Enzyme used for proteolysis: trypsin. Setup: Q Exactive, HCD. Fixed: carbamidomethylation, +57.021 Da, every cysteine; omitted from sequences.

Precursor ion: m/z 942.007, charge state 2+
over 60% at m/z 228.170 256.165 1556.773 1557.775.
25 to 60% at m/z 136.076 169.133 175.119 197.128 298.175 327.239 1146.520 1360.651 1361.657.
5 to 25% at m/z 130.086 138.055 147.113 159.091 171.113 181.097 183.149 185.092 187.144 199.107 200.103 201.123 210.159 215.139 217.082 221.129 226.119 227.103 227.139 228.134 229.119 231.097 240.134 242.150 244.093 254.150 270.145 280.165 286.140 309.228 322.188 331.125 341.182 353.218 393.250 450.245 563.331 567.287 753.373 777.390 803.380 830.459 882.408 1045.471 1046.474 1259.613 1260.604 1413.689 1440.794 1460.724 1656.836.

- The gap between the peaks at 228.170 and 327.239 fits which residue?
  Subtraction gives 99.069, which matches the residue mass of valine (V) (99.068).

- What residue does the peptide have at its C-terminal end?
  Arginine, i.e. R.

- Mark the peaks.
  [(175.119, "y1"), (567.287, "y5"), (753.373, "y6"), (882.408, "y7"), (1045.471, "y8"), (1146.520, "y9"), (1259.613, "y10"), (1360.651, "y11"), (1556.773, "y13"), (228.170, "b2"), (327.239, "b3"), (210.159, "b2-H2O"), (309.228, "b3-H2O"), (280.165, "int PVT-H2O"), (298.175, "int PVT"), (136.076, "immonium Y"), (159.091, "immonium W"), (1046.474, "y8 13C"), (1361.657, "y11 13C"), (1557.775, "y13 13C")]

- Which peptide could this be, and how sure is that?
  VKVPVTITYEWGSFTR, probability 99%

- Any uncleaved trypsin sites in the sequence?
  n = 1; after K2.

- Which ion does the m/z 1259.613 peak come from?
  The ion at m/z 1259.613 is y10, corresponding to the last 10 residues (ITYEWGSFTR), charge 1+.

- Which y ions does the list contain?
  y1, y5, y6, y7, y8, y9, y10, y11 and y13.

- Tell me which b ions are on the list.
  b2 and b3.